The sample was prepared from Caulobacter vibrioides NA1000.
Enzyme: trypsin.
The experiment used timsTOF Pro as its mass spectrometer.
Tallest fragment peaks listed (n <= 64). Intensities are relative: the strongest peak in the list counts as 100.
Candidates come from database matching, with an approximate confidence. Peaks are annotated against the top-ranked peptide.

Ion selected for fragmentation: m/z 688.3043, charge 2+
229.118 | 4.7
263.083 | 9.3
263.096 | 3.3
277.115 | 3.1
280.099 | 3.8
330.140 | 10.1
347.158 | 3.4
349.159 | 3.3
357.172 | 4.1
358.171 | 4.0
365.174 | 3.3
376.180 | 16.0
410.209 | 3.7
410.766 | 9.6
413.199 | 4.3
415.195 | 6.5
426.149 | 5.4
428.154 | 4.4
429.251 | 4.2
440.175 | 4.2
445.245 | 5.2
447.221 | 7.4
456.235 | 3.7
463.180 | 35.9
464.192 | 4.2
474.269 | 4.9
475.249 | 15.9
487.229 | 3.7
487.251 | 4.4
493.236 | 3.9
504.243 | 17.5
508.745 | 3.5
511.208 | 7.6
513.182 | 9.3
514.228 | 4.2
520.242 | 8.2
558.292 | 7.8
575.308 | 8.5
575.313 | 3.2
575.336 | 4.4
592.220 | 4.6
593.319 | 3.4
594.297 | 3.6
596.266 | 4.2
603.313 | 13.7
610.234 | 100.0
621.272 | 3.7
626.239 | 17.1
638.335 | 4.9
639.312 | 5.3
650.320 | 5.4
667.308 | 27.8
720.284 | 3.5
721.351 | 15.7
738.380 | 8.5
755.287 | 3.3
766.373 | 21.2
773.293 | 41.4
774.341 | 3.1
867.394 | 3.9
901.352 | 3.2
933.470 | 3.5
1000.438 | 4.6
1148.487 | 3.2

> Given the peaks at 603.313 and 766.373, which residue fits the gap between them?
The distance between the peaks is 163.060, which fits the residue mass of tyrosine (Y), 163.063.

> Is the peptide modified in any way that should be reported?
Negative.

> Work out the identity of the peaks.
- 263.083: y2 +DE
- 426.149: y3 +Y
- 513.182: y4 +S
- 610.234: y5 +P
- 773.293: y6 +Y
- 901.352: y8 +GA
- 1000.438: y9 +V
- 229.118: b2 +VE
- 376.180: b3 +F
- 475.249: b4 +V
- 603.313: b6 +GA
- 766.373: b7 +Y
- 592.220: y5-H2O
- 755.287: y6-H2O
- 358.171: b3-H2O
- 575.313: a6
- 738.380: a7
- 277.115: int. EF
- 463.180: int. PSYD

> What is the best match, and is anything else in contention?
1. VEFVGAYPSYDE - very strong, 99%

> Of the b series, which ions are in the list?
b2, b3, b4, b6 and b7.

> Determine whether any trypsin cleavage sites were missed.
Count: 0.

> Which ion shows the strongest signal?
Ion y5 is the peak at m/z 610.234: the last 5 residues (PSYDE), charge 1+.